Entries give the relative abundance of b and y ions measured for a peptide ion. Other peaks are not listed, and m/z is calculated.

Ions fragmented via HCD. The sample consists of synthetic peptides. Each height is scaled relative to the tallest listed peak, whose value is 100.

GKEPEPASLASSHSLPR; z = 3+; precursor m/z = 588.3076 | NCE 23
```text
peak_mz:186.12 intensity:23 assignment:b2+
peak_mz:272.17 intensity:2 assignment:y2+
peak_mz:305.18 intensity:2 assignment:y5++
peak_mz:315.17 intensity:27 assignment:b3+
peak_mz:348.69 intensity:1 assignment:y6++
peak_mz:385.26 intensity:1 assignment:y3+
peak_mz:392.21 intensity:1 assignment:y7++
peak_mz:427.73 intensity:1 assignment:y8++
peak_mz:455.24 intensity:1 assignment:b9++
peak_mz:472.29 intensity:3 assignment:y4+
peak_mz:484.27 intensity:1 assignment:y9++
peak_mz:527.79 intensity:2 assignment:y10++
peak_mz:541.26 intensity:2 assignment:b5+
peak_mz:609.35 intensity:2 assignment:y5+
peak_mz:611.83 intensity:24 assignment:y12++
peak_mz:646.32 intensity:2 assignment:b13++
peak_mz:676.35 intensity:2 assignment:y13++
peak_mz:689.83 intensity:1 assignment:b14++
peak_mz:696.38 intensity:2 assignment:y6+
peak_mz:724.88 intensity:100 assignment:y14++
peak_mz:783.41 intensity:3 assignment:y7+
peak_mz:789.40 intensity:28 assignment:y15++
peak_mz:796.38 intensity:1 assignment:b8+
peak_mz:854.45 intensity:2 assignment:y8+
peak_mz:909.47 intensity:1 assignment:b9+
peak_mz:967.53 intensity:1 assignment:y9+
peak_mz:1222.65 intensity:2 assignment:y12+
```

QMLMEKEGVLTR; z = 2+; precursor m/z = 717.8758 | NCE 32
```text
peak_mz:175.12 intensity:35 assignment:y1+
peak_mz:260.11 intensity:50 assignment:b2+
peak_mz:276.17 intensity:9 assignment:y2+
peak_mz:373.19 intensity:42 assignment:b3+
peak_mz:389.25 intensity:21 assignment:y3+
peak_mz:401.74 intensity:11 assignment:y7++
peak_mz:466.26 intensity:7 assignment:y8++
peak_mz:488.32 intensity:6 assignment:y4+
peak_mz:504.23 intensity:6 assignment:b4+
peak_mz:531.78 intensity:24 assignment:y9++
peak_mz:545.34 intensity:74 assignment:y5+
peak_mz:588.33 intensity:36 assignment:y10++
peak_mz:633.27 intensity:5 assignment:b5+
peak_mz:653.85 intensity:16 assignment:y11++
peak_mz:674.38 intensity:81 assignment:y6+
peak_mz:802.48 intensity:82 assignment:y7+
peak_mz:890.41 intensity:4 assignment:b7+
peak_mz:931.52 intensity:88 assignment:y8+
peak_mz:1062.56 intensity:100 assignment:y9+
peak_mz:1175.65 intensity:79 assignment:y10+
peak_mz:1306.69 intensity:5 assignment:y11+
```

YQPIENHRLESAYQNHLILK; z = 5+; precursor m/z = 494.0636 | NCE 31
```text
peak_mz:147.11 intensity:100 assignment:y1+
peak_mz:260.20 intensity:61 assignment:y2+
peak_mz:292.13 intensity:96 assignment:b2+
peak_mz:312.22 intensity:15 assignment:y5++
peak_mz:369.24 intensity:6 assignment:y6++
peak_mz:373.28 intensity:27 assignment:y3+
peak_mz:433.27 intensity:2 assignment:y7++
peak_mz:486.36 intensity:34 assignment:y4+
peak_mz:514.80 intensity:14 assignment:y8++
peak_mz:528.97 intensity:3 assignment:y13+++
peak_mz:574.65 intensity:7 assignment:y14+++
peak_mz:593.83 intensity:7 assignment:y10++
peak_mz:612.67 intensity:17 assignment:y15+++
peak_mz:615.30 intensity:3 assignment:b15+++
peak_mz:623.42 intensity:18 assignment:y5+
peak_mz:655.68 intensity:55 assignment:y16+++
peak_mz:693.38 intensity:42 assignment:y17+++
peak_mz:719.86 intensity:33 assignment:b12++
peak_mz:737.47 intensity:26 assignment:y6+
peak_mz:792.95 intensity:3 assignment:y13++
peak_mz:861.48 intensity:5 assignment:y14++
peak_mz:865.53 intensity:15 assignment:y7+
peak_mz:918.50 intensity:7 assignment:y15++
peak_mz:983.02 intensity:5 assignment:y16++
peak_mz:1028.59 intensity:7 assignment:y8+
```

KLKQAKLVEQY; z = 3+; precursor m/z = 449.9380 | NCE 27
```text
peak_mz:182.08 intensity:80 assignment:y1+
peak_mz:242.19 intensity:5 assignment:b2+
peak_mz:310.14 intensity:4 assignment:y2+
peak_mz:349.24 intensity:3 assignment:b6++
peak_mz:370.28 intensity:3 assignment:b3+
peak_mz:405.78 intensity:9 assignment:b7++
peak_mz:455.32 intensity:39 assignment:b8++
peak_mz:498.34 intensity:2 assignment:b4+
peak_mz:519.84 intensity:91 assignment:b9++
peak_mz:569.38 intensity:6 assignment:b5+
peak_mz:583.87 intensity:100 assignment:b10++
peak_mz:697.47 intensity:3 assignment:b6+
peak_mz:810.56 intensity:3 assignment:b7+
peak_mz:909.62 intensity:2 assignment:b8+
```

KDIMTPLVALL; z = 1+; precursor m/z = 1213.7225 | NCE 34
```text
peak_mz:244.13 intensity:32 assignment:b2+
peak_mz:245.19 intensity:9 assignment:y2+
peak_mz:316.22 intensity:2 assignment:y3+
peak_mz:357.21 intensity:32 assignment:b3+
peak_mz:415.29 intensity:6 assignment:y4+
peak_mz:488.25 intensity:26 assignment:b4+
peak_mz:589.30 intensity:100 assignment:b5+
peak_mz:625.43 intensity:68 assignment:y6+
peak_mz:686.35 intensity:12 assignment:b6+
peak_mz:799.44 intensity:45 assignment:b7+
peak_mz:898.51 intensity:84 assignment:b8+
peak_mz:969.54 intensity:62 assignment:b9+
peak_mz:1082.63 intensity:42 assignment:b10+
```

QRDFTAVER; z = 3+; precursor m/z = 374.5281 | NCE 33
```text
peak_mz:175.12 intensity:83 assignment:y1+
peak_mz:200.60 intensity:3 assignment:b3++
peak_mz:202.12 intensity:4 assignment:y3++
peak_mz:285.17 intensity:9 assignment:b2+
peak_mz:304.16 intensity:63 assignment:y2+
peak_mz:324.66 intensity:1 assignment:b5++
peak_mz:400.19 intensity:59 assignment:b3+
peak_mz:403.23 intensity:92 assignment:y3+
peak_mz:474.27 intensity:100 assignment:y4+
peak_mz:547.26 intensity:34 assignment:b4+
peak_mz:575.31 intensity:14 assignment:y5+
peak_mz:648.31 intensity:11 assignment:b5+
peak_mz:719.35 intensity:5 assignment:b6+
peak_mz:722.38 intensity:1 assignment:y6+
peak_mz:837.41 intensity:1 assignment:y7+
```